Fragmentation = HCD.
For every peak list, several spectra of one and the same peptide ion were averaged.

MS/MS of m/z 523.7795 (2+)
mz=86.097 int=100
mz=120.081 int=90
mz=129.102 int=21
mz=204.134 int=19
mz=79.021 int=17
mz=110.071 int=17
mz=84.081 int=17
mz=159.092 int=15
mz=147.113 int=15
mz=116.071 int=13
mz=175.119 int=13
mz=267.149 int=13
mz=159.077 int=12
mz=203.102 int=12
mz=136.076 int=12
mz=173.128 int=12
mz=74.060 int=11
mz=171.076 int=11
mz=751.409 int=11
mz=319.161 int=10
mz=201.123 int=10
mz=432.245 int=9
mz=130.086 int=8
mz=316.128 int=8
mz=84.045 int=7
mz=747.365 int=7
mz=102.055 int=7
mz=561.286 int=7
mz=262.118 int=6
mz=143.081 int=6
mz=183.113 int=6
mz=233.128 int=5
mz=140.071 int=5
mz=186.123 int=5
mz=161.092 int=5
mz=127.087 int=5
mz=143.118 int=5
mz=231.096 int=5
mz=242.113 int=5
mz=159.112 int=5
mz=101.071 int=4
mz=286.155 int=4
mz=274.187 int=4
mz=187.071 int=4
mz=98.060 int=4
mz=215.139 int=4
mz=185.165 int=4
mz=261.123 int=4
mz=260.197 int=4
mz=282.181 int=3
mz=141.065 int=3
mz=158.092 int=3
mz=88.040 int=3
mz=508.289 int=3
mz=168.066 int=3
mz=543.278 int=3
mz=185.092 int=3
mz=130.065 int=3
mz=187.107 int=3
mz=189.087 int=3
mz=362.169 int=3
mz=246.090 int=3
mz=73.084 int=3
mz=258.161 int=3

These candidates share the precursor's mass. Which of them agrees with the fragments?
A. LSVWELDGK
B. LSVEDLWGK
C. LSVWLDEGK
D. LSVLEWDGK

Candidate A. Matched b and y ions: 7 for A, 4 for B, 5 for C and 5 for D.

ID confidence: 99%
Assignments:
- 84.045: imm E-H2O
- 84.081: imm K-NH3
- 86.097: imm L/I
- 88.040: imm D
- 102.055: imm E
- 129.102: y1-H2O
- 130.086: y1-NH3
- 147.113: y1
- 159.092: imm W
- 173.128: a2
- 183.113: b2-H2O
- 186.123: y2-H2O
- 187.107: y2-NH3
- 201.123: b2
- 204.134: y2
- 282.181: b3-H2O
- 319.161: y3
- 432.245: y4
- 543.278: y5-H2O
- 561.286: y5
- 747.365: y6